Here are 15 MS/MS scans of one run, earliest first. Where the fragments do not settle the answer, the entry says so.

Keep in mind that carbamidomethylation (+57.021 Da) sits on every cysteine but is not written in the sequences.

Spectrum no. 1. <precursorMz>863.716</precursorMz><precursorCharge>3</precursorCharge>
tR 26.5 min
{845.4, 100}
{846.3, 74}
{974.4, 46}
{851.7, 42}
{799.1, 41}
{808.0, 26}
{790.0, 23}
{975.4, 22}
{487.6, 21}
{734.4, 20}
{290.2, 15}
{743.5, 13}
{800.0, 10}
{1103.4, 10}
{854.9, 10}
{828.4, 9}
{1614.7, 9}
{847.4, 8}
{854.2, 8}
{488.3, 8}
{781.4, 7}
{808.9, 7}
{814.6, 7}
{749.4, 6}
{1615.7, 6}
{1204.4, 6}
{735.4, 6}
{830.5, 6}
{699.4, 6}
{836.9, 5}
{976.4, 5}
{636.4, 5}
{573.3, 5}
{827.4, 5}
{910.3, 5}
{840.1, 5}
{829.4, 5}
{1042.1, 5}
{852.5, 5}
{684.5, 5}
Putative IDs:
  HEVDTAQETGTSQTEPQNENTSGK as its M+1 isotope [0.90]
Order not fixed by the main ion series: H1-Q7, T9-Q13, P16-Q17, N18-E19, N20-K24
Assignments:
487.6,y9²⁺
488.3,y5-H2O
734.4,b14-H2O²⁺
743.5,b14²⁺
749.4,y7
781.4,b7
799.1,b15-H2O²⁺
808.0,b15²⁺
840.1,y16²⁺
910.3,b8
974.4,y9
975.4,y9 iso1
1042.1,b19²⁺
1103.4,y10
1204.4,y11
1614.7,b15
1615.7,b15 iso1

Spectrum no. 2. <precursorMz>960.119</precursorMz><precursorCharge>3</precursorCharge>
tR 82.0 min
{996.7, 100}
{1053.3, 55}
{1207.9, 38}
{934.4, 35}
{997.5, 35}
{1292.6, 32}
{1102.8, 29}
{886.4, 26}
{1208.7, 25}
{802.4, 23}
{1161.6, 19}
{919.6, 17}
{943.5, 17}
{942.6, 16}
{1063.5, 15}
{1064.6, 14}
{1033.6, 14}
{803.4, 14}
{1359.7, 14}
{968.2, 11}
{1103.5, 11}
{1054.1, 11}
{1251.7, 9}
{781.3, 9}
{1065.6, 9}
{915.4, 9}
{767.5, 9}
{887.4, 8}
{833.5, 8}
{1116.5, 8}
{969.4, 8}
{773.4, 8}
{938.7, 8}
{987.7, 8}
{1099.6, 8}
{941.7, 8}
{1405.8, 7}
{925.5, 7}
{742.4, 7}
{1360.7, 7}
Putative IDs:
  M[Oxidation]GGDSPIVLGPPPESSNESTKLNYDEK as its M+1 isotope [0.65]
  M[Oxidation]GGDSPIVLGPPPESSN[Deamidated]ESTKLNYDEK [0.15]
Either deamidation, or the instrument picked a heavier isotope.
Assignments (best match):
773.4,b8
781.3,y6
886.4,b9
887.4,b9 iso1
915.4,a10
919.6,y16²⁺
934.4,b19²⁺
943.5,b10
968.2,y17²⁺
996.7,y18²⁺
1053.3,y19²⁺
1102.8,y20²⁺
1207.9,y22²⁺
1292.6,b25-H2O²⁺

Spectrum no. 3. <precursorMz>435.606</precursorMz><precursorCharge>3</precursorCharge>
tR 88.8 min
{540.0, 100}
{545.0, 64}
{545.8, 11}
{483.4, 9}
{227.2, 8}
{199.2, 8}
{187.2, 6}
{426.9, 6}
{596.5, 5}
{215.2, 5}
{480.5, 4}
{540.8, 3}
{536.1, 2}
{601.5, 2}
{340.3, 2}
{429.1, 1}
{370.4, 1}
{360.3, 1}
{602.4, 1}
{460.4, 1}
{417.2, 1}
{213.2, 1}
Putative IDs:
  LLILIHGN[Deamidated]GVVR [0.90]
Order not fixed by the main ion series: I5-G7, N8-G9, V10-R12
Assignments:
187.2,y3²⁺
199.2,a2
227.2,b2
426.9,y8²⁺
483.4,y9²⁺
540.0,y10²⁺
545.0,y5
545.8,y5 iso1
596.5,y11²⁺

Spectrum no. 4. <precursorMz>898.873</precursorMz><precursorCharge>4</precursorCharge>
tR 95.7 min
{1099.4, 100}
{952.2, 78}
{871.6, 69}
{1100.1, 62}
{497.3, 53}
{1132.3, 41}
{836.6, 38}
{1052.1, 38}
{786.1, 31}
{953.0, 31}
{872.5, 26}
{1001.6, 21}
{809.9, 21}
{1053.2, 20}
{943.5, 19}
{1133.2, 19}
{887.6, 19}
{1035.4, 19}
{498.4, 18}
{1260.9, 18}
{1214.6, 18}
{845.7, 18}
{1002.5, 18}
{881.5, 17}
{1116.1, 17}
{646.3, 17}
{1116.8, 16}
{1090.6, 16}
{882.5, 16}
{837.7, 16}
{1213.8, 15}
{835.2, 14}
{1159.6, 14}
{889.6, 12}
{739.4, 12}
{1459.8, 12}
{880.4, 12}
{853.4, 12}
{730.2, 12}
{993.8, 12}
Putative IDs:
  FVYGHDGMQMYCTVCATGMYDKESNPECIK as its M+1 isotope [0.40]
  FVYGHDGMQMYCTVCATGMYDKESN[Deamidated]PECIK [0.30]
  FVYGHDGMQ[Deamidated]MYCTVCATGMYDKESNPECIK [0.05]
Assignments (best match):
646.3,y5
786.1,y13²⁺
836.6,y14²⁺
845.7,b14²⁺
853.4,y21³⁺
871.6,y15²⁺
952.2,y16²⁺
1001.6,y17²⁺
1035.4,b9
1052.1,y18²⁺
1116.1,y28³⁺
1132.3,y19²⁺
1213.8,y20²⁺

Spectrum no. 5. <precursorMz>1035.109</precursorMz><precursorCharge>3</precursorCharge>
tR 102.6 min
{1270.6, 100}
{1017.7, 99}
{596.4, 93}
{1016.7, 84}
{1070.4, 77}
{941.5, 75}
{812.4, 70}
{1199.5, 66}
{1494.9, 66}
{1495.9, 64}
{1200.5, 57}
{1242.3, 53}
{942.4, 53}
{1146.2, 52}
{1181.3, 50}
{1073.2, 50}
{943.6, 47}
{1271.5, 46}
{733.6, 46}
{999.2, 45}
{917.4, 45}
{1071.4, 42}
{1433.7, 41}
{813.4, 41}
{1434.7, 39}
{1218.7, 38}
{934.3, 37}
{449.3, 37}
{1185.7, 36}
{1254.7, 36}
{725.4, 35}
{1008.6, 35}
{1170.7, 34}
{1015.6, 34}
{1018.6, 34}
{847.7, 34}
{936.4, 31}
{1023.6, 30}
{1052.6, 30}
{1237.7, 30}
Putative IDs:
  NKYDVLNSVGQQCYYAEEESEFCNR as its M+1 isotope [0.40]
  NKYDVLNSVGQQ[Deamidated]CYYAEEESEFCNR [0.25]
  NKYDVLNSVGQ[Deamidated]QCYYAEEESEFCNR [0.15]
Assignments (best match):
449.3,y3
596.4,y4
725.4,y5
733.6,b6
812.4,y6
813.4,y6 iso1
941.5,y7
942.4,y7 iso1
1015.6,b9-H2O
1070.4,y8
1071.4,y8 iso1
1146.2,b19²⁺
1185.7,y19²⁺
1199.5,y9
1200.5,y9 iso1
1218.7,b11
1242.3,y20²⁺
1270.6,y10
1271.5,y10 iso1
1433.7,y11
1434.7,y11 iso1
1494.9,y24²⁺

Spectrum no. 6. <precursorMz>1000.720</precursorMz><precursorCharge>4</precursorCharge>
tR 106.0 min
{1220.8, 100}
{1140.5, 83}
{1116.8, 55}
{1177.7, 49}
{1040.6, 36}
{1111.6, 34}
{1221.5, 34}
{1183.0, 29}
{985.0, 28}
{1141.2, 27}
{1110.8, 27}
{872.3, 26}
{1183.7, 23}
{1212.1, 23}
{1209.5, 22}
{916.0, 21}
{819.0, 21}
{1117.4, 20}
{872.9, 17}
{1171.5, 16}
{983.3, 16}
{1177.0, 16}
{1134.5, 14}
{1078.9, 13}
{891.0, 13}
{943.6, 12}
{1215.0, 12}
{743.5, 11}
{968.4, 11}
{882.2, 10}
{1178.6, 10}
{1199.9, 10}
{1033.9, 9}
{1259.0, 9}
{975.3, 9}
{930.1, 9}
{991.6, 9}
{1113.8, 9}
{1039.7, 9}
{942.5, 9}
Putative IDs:
  LGGILQANDGNCHLDSNGM[Oxidation]YTDSSNKDYPSLSQIAVK as its M+1 isotope [0.40]
  LGGILQANDGNCHLDSN[Deamidated]GM[Oxidation]YTDSSNKDYPSLSQIAVK [0.10]
Assignments (best match):
819.0,y15²⁺
942.5,y9
1110.8,y20²⁺
1220.8,y11

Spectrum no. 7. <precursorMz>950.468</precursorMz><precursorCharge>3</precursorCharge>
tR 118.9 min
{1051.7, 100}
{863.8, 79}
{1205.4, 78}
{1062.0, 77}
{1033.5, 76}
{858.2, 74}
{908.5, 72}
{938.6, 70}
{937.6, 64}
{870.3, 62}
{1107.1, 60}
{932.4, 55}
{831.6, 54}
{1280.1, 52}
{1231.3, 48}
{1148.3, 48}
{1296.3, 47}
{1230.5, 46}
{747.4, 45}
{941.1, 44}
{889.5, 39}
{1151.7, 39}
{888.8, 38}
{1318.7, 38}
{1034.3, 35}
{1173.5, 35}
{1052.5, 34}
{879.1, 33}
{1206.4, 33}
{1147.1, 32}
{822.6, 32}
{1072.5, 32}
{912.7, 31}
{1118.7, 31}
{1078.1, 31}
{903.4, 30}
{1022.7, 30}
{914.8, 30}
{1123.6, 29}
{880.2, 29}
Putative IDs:
  LFKDDQPLDDNKTLGDYGFTFATAR as its M+1 isotope [0.90]
Order not fixed by the main ion series: L1-K3, D5-Q6, P7-D9, N11-T13, G18-R25
Assignments:
747.4,b6
822.6,b14²⁺
831.6,y15²⁺
870.3,y8
888.8,y16²⁺
908.5,b16²⁺
1033.5,y9
1034.3,y9 iso1
1051.7,y19²⁺
1072.5,b9
1148.3,y10
1173.5,y21²⁺
1205.4,y11
1206.4,y11 iso1
1230.5,y22²⁺
1318.7,y12

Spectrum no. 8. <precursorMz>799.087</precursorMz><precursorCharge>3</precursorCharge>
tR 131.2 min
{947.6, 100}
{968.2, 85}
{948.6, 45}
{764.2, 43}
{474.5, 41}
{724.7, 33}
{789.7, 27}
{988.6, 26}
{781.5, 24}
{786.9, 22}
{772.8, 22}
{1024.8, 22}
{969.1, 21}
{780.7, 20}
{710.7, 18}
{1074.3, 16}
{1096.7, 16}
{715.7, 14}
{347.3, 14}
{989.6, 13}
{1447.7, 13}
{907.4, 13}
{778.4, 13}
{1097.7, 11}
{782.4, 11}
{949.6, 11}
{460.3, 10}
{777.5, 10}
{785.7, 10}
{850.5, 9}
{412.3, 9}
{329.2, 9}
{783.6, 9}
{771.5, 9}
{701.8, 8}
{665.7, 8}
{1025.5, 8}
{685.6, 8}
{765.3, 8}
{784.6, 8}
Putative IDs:
  CSVLPLSNKDSFVPFVQELSK as its M+1 isotope [0.90]
Order not fixed by the main ion series: C1-S2, V3-L4, P5-V13, F15-K21
Assignments:
329.2,y3-H2O or b3-H2O
347.3,y3 or b3
460.3,b4
474.5,y8²⁺
685.6,y6-H2O
715.7,b13-H2O²⁺
724.7,b13²⁺
764.2,b14-H2O²⁺
772.8,b14²⁺
850.5,y7
947.6,y8
948.6,y8 iso1
968.2,y17²⁺
1024.8,y18²⁺ or b18²⁺
1074.3,y19²⁺
1096.7,b10-H2O
1097.7,b10-H2O iso1
1447.7,b13

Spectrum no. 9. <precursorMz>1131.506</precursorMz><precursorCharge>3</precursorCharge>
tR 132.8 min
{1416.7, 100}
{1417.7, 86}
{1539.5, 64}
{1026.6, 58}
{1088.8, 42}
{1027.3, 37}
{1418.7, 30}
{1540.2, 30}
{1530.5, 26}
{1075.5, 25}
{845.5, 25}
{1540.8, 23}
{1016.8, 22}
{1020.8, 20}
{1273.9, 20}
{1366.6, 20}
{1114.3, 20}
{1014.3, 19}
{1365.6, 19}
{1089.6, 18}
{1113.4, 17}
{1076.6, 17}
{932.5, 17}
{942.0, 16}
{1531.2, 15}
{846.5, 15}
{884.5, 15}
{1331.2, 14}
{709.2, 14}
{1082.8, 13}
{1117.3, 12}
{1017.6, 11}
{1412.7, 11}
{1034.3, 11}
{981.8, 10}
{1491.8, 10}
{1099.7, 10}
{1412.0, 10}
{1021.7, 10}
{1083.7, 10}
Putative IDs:
  GAWPSAYLSVQHVIDCGN[Deamidated]AGSCEGGDDVGVWK [0.30]
  GAWPSAYLSVQHVIDCGNAGSCEGGDDVGVWK as its M+1 isotope [0.30]
  GAWPSAYLSVQ[Deamidated]HVIDCGNAGSCEGGDDVGVWK [0.20]
Assignments (best match):
932.5,y9
1014.3,b19²⁺ or b10-H2O
1027.3,y29³⁺
1088.8,y30³⁺
1117.3,y21²⁺
1273.9,y24²⁺
1365.6,y13
1366.6,y13 iso1
1412.0,y26²⁺
1539.5,y29²⁺

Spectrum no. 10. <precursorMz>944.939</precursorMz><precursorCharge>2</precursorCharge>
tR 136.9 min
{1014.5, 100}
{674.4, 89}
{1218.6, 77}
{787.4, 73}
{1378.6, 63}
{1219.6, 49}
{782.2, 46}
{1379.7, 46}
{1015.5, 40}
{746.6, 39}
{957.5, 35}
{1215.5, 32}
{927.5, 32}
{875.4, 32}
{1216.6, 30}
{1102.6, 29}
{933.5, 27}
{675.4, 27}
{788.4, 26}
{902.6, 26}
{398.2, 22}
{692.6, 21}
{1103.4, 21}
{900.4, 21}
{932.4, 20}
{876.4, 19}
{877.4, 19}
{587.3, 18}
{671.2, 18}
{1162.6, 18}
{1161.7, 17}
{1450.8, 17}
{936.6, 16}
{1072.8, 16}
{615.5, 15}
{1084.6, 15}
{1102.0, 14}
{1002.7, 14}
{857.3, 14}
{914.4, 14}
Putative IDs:
  YYALCGFGGILSCGITH [0.99]
Peptide ends: one end was not made by the enzyme
Order not fixed by the main ion series: C13-H17
Assignments:
398.2,b3
587.3,y5
671.2,b5
674.4,y6
675.4,y6 iso1
746.6,y14²⁺
782.2,y15²⁺
787.4,y7
788.4,y7 iso1
857.3,b7-H2O
875.4,b7
876.4,b7 iso1
900.4,y8
914.4,b8-H2O
932.4,b8
957.5,y9
1014.5,y10
1015.5,y10 iso1
1084.6,b10-H2O
1102.6,b10
1103.4,b10 iso1
1161.7,y11
1215.5,b11
1216.6,b11 iso1
1218.6,y12
1219.6,y12 iso1
1378.6,y13
1379.7,y13 iso1

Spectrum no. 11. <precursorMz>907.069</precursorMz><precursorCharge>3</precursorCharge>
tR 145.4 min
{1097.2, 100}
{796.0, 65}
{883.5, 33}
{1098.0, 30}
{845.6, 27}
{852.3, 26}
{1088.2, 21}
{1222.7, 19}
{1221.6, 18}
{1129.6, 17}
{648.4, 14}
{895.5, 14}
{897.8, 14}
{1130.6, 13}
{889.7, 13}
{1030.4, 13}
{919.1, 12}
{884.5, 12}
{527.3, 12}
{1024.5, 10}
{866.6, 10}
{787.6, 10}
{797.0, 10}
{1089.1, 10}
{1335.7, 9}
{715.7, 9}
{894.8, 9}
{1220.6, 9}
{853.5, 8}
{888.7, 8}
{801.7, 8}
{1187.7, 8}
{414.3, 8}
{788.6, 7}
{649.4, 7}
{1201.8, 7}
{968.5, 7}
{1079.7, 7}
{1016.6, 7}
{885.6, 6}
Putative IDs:
  LWNLPCVFVCENN[Deamidated]GYGM[Oxidation]GTSVER [0.85]
  LWNLPCVFVCEN[Deamidated]NGYGM[Oxidation]GTSVER [0.05]
The site of the modification is ambiguous.
Order not fixed by the main ion series: L1-N3, P5-C6, E11-N12, N13-Y15, G16-M17, G18-R23
Assignments (best match):
414.3,b3
527.3,b4
648.4,y6
649.4,y6 iso1
715.7,y13²⁺
796.0,y14²⁺
845.6,y15²⁺
852.3,y8
853.5,y8 iso1
883.5,b7
884.5,b7 iso1
919.1,y16²⁺
968.5,y17²⁺
1030.4,b8
1097.2,y19²⁺
1129.6,b9
1130.6,b9 iso1
1187.7,y11

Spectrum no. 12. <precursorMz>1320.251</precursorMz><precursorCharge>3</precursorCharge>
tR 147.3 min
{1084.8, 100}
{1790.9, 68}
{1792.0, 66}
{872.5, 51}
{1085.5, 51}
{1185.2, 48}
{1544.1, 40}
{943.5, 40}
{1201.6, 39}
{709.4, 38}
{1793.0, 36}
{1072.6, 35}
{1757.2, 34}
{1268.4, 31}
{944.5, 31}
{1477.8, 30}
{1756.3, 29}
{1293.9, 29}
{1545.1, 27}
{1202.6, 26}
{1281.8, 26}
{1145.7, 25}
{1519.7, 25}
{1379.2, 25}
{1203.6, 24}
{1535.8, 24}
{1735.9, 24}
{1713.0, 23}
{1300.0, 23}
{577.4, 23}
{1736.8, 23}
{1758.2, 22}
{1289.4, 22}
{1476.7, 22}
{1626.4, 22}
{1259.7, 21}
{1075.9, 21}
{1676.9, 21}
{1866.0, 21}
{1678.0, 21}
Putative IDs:
  DMAAFNERPIIFALSNPTSM[Oxidation]SECSAEEAYNFSEGR as its M+1 isotope [0.75]
  DMAAFNER[Deamidated]PIIFALSNPTSM[Oxidation]SECSAEEAYNFSEGR [0.10]
Protein's organism: Magallana gigas
Assignments (best match):
577.4,y5-H2O
709.4,y6
872.5,y7
943.5,y8
1072.6,y9
1084.8,y19²⁺
1145.7,b10
1185.2,y21²⁺
1201.6,y10
1202.6,y10 iso1
1281.8,y34³⁺
1300.0,b23²⁺
1379.2,b25²⁺
1476.7,b13
1519.7,y13
1544.1,b28²⁺
1676.9,b15
1678.0,b15 iso1
1735.9,y15
1736.8,y15 iso1
1790.9,b16
1792.0,b16 iso1

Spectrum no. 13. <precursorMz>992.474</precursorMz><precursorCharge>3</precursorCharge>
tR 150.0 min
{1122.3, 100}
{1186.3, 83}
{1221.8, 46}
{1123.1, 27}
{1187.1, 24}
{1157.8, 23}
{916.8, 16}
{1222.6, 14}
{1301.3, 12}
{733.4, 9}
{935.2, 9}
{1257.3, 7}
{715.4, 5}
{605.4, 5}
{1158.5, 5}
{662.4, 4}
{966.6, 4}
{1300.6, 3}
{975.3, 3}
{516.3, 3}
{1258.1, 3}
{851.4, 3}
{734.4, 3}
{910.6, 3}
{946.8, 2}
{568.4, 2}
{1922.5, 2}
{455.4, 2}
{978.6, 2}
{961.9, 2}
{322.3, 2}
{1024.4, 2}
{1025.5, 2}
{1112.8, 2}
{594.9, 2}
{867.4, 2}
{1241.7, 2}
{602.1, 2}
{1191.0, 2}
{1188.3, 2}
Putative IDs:
  DIFSAAGAPVDWEDVDVTPVKGPDGN[Deamidated]FR [0.80]
Assignments:
322.3,y2
516.3,b5-H2O
605.4,b6
662.4,b7
715.4,b8-H2O
733.4,b8
734.4,b8 iso1
916.8,y26³⁺
966.6,y17²⁺
1122.3,y20²⁺
1157.8,y21²⁺
1186.3,y22²⁺
1221.8,y23²⁺
1257.3,y24²⁺
1300.6,y25²⁺

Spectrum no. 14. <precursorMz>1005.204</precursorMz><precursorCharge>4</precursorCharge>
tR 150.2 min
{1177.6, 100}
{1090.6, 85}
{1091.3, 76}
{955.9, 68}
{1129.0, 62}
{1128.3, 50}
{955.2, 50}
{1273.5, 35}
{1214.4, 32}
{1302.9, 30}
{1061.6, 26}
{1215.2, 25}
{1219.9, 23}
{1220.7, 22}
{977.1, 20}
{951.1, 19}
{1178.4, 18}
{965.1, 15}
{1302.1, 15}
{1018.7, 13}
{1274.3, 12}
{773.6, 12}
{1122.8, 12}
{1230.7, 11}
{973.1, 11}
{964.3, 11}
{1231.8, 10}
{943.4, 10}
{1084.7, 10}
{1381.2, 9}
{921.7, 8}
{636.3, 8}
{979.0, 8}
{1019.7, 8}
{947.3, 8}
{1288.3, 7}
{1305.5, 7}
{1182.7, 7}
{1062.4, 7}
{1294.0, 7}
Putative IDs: no peptide assigned

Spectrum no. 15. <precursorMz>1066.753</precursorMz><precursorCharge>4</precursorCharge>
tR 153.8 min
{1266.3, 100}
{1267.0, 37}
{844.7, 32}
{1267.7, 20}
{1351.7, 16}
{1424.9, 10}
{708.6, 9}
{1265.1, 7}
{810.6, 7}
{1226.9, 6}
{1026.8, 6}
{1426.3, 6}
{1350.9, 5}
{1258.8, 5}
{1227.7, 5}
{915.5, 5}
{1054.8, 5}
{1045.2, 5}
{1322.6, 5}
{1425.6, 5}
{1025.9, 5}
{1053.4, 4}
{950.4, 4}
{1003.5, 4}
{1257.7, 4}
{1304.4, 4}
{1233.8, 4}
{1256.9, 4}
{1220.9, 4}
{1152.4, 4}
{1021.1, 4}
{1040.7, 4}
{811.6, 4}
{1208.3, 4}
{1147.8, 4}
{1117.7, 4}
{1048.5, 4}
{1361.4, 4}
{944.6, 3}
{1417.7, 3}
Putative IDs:
  AITGELGCLSVSNIFGIPTVQNAFDEEGNPKNDHM[Oxidation]ESGAK as its M+1 isotope [0.65]
  AITGELGCLSVSN[Deamidated]IFGIPTVQNAFDEEGNPKNDHM[Oxidation]ESGAK [0.10]
Assignments (best match):
708.6,b14²⁺
844.7,y23³⁺
915.5,b9
1117.7,y20²⁺
1266.3,y23²⁺
1322.6,y24²⁺
1424.9,y26²⁺

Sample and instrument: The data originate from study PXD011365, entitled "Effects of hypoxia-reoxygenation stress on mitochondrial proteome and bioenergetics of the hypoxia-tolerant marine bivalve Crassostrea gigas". The sample originates from Magallana gigas. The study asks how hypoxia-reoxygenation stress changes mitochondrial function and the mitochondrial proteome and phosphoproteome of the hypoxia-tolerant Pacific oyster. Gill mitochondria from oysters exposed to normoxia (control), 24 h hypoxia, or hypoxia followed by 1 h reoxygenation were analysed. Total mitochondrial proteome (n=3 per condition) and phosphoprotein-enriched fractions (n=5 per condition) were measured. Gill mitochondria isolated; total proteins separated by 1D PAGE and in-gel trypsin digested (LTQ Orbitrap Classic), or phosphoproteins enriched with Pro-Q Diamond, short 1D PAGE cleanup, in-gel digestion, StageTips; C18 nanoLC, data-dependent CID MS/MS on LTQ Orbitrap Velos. The sample: material: gill mitochondria; extract: phosphoprotein-enriched mitochondrial proteins. Digested with trypsin. The spectra were recorded with CID fragmentation. Low-resolution MS/MS; allow 0.5 m/z on fragment masses.